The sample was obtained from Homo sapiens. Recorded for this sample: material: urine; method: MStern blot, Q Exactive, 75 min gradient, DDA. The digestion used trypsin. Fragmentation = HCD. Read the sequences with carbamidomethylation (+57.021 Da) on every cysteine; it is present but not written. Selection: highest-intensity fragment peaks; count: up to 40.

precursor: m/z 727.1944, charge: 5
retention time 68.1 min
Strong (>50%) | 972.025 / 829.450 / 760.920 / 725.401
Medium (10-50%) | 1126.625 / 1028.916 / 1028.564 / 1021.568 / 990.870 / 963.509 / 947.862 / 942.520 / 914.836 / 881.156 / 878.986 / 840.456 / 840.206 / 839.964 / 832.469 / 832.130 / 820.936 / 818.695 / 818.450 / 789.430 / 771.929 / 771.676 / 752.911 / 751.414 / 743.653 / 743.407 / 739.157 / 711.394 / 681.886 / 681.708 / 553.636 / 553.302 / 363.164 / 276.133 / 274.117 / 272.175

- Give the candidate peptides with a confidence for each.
  - AGFSWIEVTFKNPLVWVHASPEHVVVTRNRR	99%

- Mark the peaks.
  {"y11++": 681.89, "y12++": 725.40, "y13++": 760.92, "y14++": 829.45, "y14+++": 553.30, "y15++": 878.99, "y16++": 972.03, "y17++": 1021.57, "y19++": 1126.63, "y19+++": 751.41, "y20+++": 789.43, "y21+++": 832.13, "y22+++": 881.16, "y23+++": 914.84, "y24+++": 947.86, "y25+++": 990.87, "y26+++": 1028.56, "b3": 276.13, "b4": 363.16, "y14-NH3++": 820.94, "y16-NH3++": 963.51, "internal SW": 274.12, "y14+++ isotope": 553.64, "y21+++ isotope": 832.47}

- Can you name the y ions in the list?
  y11, y12, y13, y14, y15, y16, y17, y19, y20, y21, y22, y23, y24, y25 and y26.

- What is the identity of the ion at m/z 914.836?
  The peak at m/z 914.836 belongs to y23+++, i.e. the last 23 residues (TFKNPLVWVHASPEHVVVTRNRR), charge 3+.